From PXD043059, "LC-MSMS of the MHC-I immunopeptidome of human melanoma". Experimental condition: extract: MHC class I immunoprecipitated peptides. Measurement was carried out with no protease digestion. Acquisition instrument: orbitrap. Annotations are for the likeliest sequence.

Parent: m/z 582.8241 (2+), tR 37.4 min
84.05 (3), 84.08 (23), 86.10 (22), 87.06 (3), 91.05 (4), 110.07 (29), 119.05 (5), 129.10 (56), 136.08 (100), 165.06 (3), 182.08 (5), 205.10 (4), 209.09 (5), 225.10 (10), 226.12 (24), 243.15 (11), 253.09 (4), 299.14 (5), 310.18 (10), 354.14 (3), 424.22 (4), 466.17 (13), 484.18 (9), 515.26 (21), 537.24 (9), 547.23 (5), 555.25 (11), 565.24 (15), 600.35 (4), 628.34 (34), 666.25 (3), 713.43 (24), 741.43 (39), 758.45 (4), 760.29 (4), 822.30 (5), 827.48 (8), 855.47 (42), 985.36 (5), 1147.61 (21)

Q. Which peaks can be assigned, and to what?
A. 84.05 [immonium E-H2O], 84.08 [immonium K-NH3], 86.10 [immonium L/I], 87.06 [immonium N], 136.08 [immonium Y], 182.08 [y1], 243.15 [internal-NK], 310.18 [y2], 424.22 [y3], 515.26 [b4], 600.35 [a5], 628.34 [b5], 713.43 [a6], 741.43 [b6], 827.48 [a7], 855.47 [b7]

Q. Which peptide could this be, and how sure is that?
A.
1. RTQEIINKY - high

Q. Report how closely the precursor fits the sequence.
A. Using the theoretical m/z of 582.8222, one obtains an error of +3.2 ppm.

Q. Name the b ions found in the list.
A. b4, b5, b6 and b7.

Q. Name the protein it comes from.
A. DNA repair and recombination protein RAD54B (RAD54B, Q9Y620), residues 530 to 538.

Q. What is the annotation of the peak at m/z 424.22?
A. The identity of the m/z 424.22 peak is y3: the last 3 residues (NKY), charge 1+.